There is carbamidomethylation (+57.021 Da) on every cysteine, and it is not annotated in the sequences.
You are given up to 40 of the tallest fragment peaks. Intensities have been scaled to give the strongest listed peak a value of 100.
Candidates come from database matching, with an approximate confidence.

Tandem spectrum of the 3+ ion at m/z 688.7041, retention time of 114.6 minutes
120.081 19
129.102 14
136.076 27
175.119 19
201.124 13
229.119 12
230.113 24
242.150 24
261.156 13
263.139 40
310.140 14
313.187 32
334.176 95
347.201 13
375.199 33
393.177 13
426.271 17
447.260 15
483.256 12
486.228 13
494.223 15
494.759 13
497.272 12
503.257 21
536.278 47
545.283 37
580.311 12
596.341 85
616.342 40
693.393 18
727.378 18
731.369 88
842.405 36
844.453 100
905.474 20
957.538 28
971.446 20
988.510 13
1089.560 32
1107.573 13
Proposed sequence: (+43.01)-VPKDLPPDTTLLDLQNNK - 0.70
Neutral mass: 2063.090 Da
Explained peaks:
261.156	y2
375.199	y3
503.257	y4
616.342	y5
731.369	y6
844.453	y7
957.538	y8
483.256	b4
596.341	b5
693.393	b6
347.201	b6++
905.474	b8
1107.573	b10
129.102	y1-H2O
486.228	y4-NH3
988.510	b9-H2O
494.759	b9-H2O++
1089.560	b10-H2O
545.283	b10-H2O++
201.124	int DL-CO
229.119	int DL
242.150	int LQ
310.140	int PPD

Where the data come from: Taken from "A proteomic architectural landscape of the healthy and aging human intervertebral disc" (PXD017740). The biological source of the sample is Homo sapiens. Conditions of this sample: material: intervertebral disc; extract: 4M guanidine hydrochloride extract, tryptic peptides; fraction: high pH reversed-phase fraction 2. The peptides result from digestion with trypsin. Acquired on Orbitrap Fusion Lumos with HCD.